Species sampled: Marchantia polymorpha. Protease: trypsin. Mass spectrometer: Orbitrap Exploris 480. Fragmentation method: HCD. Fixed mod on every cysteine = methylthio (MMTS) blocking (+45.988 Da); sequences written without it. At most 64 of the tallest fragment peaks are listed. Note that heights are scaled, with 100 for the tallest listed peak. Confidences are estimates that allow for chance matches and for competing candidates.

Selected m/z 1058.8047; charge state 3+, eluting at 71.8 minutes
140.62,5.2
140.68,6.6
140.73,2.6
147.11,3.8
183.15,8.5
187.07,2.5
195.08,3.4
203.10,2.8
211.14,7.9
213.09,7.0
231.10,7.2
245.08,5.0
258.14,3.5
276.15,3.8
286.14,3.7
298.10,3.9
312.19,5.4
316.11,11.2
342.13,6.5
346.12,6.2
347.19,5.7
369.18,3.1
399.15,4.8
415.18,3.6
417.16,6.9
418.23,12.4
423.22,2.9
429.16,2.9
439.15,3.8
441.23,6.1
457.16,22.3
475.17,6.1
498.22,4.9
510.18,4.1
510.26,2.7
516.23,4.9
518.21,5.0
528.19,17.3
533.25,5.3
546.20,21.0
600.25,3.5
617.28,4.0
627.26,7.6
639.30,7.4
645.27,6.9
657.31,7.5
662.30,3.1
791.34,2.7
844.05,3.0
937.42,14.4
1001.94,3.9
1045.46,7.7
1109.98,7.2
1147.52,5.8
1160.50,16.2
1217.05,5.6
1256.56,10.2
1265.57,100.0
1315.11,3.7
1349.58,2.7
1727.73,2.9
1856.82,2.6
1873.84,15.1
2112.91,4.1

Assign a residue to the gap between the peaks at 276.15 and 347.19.
The residue matching the gap of 71.04 is alanine (A), residue mass 71.04.

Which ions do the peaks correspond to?
- y1, 147.11
- y2, 276.15
- y3, 347.19
- y4, 418.23
- y5, 533.25
- y6, 662.30
- y7, 791.34
- y10, 1147.52
- y12, 1349.58
- y17, 1873.84
- y17^2, 937.42
- y18^2, 1001.94
- y19^2, 1045.46
- y20^2, 1109.98
- y21^2, 1160.50
- y22^2, 1217.05
- y23^2, 1265.57
- y24^2, 1315.11
- b2, 231.10
- b4, 475.17
- b5, 546.20
- b6, 645.27
- y2-H2O, 258.14
- y5-NH3, 516.23
- y17-NH3, 1856.82
- y23-H2O^2, 1256.56
- b2-H2O, 213.09
- b3-H2O, 342.13
- b4-H2O, 457.16
- b5-H2O, 528.19
- b6-H2O, 627.26
- a2, 203.10
- a5, 518.21
- a6, 617.28
- PL-CO internal, 183.15
- DA internal, 187.07
- PL internal, 211.14
- ED internal, 245.08
- DAV internal, 286.14
- EDA-H2O internal, 298.10
- PLT internal, 312.19
- EDA internal, 316.11
- TED internal, 346.12
- EDAV internal, 415.18
- TEDA internal, 417.16
- PLTE internal, 441.23
- PLTESE internal, 657.31

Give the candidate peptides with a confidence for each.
{"ETEDAVPLTESEPEANLSDRAEEEDAAEK": "very high"}

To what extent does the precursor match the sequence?
The theoretical m/z is 1058.8075, which gives an error of -2.7 ppm.

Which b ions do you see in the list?
b2, b4, b5 and b6.

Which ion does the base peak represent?
That's y23^2 at m/z 1265.57, in other words the last 23 residues (PLTESEPEANLSDRAEEEDAAEK), charge 2+.